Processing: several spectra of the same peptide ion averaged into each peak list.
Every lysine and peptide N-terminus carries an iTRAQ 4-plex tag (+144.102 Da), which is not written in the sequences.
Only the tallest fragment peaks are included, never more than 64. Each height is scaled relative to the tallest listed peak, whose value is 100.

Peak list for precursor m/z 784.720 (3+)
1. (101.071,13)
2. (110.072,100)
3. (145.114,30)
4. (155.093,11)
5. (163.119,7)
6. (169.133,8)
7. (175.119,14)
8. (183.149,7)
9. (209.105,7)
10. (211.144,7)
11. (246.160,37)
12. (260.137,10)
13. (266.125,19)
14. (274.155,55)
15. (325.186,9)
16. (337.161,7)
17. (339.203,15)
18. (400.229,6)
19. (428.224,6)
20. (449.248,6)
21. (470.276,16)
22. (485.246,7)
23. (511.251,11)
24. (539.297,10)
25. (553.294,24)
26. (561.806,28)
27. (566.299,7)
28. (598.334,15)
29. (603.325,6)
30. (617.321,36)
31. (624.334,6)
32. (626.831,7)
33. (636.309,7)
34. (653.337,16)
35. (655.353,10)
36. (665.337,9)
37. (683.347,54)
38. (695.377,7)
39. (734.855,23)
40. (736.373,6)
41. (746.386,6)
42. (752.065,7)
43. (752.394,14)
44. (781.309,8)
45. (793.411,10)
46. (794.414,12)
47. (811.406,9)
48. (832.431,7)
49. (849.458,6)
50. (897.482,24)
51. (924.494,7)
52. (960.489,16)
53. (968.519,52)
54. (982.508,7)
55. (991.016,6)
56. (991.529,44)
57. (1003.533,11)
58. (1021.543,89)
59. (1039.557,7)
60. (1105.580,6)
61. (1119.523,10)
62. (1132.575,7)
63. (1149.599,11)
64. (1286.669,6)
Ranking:
1. EPVQGEIAHQPLQPTGPSS[+79.9663]R 55%
2. EPVQGEIAHQPLQPTGPS[+79.9663]SR 40%
The fragments leave the site open.
Marked peaks (first sequence): imm. Q (101.07); imm. H (110.07); y1 (175.12); int. PL-CO (183.15); int. AH (209.11); int. PL (211.14); a1 (246.16); int. HQ (266.13); b1 (274.16); int. PVQ (325.19); int. AHQ (337.16); int. QPL (339.20); y4-H3PO4 (428.22); b3 (470.28); y5-H3PO4 (485.25); int. PVQGE (511.25); b9++ (553.29); b4 (598.33); b10++ (617.32); int. PVQGEI (624.33); b5 (655.35); y7-H3PO4 (683.35); prec-H3PO4+++ (752.07); prec-H3PO4+++ isotope (752.39); y8-H3PO4 (811.41); b7 (897.48); y9-H3PO4 (924.49); b8 (968.52); y19-H3PO4++ (991.02); y10-H3PO4 (1021.54); b9 (1105.58); y10 (1119.52); y11-H3PO4 (1149.60); y12-H3PO4 (1286.67)

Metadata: The sample was taken from Mus musculus. The data were collected using HCD fragmentation.